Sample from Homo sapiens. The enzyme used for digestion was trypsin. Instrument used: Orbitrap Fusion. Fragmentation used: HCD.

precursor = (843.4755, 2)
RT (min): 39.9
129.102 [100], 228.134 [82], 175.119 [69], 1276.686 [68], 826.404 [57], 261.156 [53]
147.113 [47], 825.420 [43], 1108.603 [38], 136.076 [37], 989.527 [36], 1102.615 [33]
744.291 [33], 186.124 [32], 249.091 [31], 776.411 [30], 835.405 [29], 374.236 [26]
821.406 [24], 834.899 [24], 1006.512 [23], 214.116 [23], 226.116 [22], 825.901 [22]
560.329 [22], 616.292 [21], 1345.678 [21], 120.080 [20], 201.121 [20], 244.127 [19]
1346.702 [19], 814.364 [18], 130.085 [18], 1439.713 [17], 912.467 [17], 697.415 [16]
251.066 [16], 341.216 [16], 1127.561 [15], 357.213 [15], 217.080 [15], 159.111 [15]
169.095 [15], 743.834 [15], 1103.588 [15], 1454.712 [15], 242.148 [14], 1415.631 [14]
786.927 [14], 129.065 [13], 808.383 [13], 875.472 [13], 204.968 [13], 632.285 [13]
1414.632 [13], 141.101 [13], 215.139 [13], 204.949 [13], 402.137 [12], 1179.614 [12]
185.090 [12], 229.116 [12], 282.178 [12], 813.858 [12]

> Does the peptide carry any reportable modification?
No modifications to list.

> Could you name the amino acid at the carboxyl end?
The residue is lysine (K).

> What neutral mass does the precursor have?
In daltons, 1684.936, from (m/z − 1.00728) × 2.

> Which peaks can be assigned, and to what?
147.113 = y1; 261.156 = y2; 374.236 = y3; 560.329 = y5; 776.411 = y7; 875.472 = y8; 989.527 = y9; 1102.615 = y10; 786.927 = y14++; 228.134 = b2; 341.216 = b3; 697.415 = b6; 129.102 = y1-H2O; 130.085 = y1-NH3; 244.127 = y2-NH3; 357.213 = y3-NH3; 1108.603 = b10-H2O

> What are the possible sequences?
INLDKLNVTDSVINK (prob. 0.99)

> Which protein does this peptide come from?
Serine/threonine-protein kinase RIO1 (RIOK1, Q9BRS2), residues 120 to 134.

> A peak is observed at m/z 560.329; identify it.
m/z 560.329 = y5; the last 5 residues (SVINK), charge 1+.